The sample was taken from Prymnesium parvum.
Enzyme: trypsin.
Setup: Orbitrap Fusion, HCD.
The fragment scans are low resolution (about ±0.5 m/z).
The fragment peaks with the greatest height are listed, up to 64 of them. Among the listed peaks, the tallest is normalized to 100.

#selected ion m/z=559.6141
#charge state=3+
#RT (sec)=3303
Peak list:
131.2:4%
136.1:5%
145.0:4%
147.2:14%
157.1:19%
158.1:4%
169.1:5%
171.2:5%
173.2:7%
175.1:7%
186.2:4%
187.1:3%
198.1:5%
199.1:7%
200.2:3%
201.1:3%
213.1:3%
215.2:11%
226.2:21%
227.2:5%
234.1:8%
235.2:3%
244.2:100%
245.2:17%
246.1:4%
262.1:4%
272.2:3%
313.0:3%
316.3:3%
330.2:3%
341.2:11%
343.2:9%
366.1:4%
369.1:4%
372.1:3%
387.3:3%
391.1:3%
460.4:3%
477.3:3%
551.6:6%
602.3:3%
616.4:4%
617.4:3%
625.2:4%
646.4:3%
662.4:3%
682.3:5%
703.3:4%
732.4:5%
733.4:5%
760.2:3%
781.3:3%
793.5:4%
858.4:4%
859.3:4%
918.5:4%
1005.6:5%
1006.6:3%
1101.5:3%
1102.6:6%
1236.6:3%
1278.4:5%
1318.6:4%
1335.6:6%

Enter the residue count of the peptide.
Residues: 16.

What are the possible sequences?
VGSANFGSSHNYIVPK - almost certain

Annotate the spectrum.
ion	m/z
immonium Y	136.1
y1	147.2
b2	157.1
b5^2+	215.2
b3-H2O or y2-H2O	226.2
y2 or b3	244.2
y3	343.2
y6	733.4
y10	1101.5

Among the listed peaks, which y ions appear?
y1, y3, y6 and y10.